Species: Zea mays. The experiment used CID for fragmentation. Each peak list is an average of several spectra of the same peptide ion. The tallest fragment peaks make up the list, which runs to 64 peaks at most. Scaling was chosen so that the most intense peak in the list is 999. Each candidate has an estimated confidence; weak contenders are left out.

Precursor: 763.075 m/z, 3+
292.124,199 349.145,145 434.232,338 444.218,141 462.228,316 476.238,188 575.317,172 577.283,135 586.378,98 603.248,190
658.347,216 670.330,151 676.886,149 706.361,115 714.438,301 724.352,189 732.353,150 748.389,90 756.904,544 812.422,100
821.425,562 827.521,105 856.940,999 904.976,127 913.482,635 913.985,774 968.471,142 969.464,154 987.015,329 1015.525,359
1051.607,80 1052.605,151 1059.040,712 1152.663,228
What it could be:
- GISGFLAEC(cam)SLTSHLQVLNLK - very strong, 99%
Mods: carbamidomethylation on C9
Molecular formula: C101H167N27O31S
Monoisotopic mass: 2286.2042 Da
What each peak is: 292.124 [int. SGF] | 434.232 [a5] | 444.218 [b5-H2O] | 462.228 [b5] | 575.317 [b6] | 586.378 [y5] | 676.886 [y12^2+] | 706.361 [y19^3+] | 714.438 [y6] | 748.389 [y13-NH3^2+] | 756.904 [y13^2+] | 812.422 [y14-H2O^2+] | 821.425 [y14^2+] | 827.521 [y7] | 856.940 [y15^2+] | 904.976 [y16-NH3^2+] | 913.482 [y16^2+] | 913.985 [y16^2+ 13C] | 987.015 [y17^2+] | 1015.525 [y18^2+] | 1051.607 [y9] | 1059.040 [y19^2+] | 1152.663 [y10]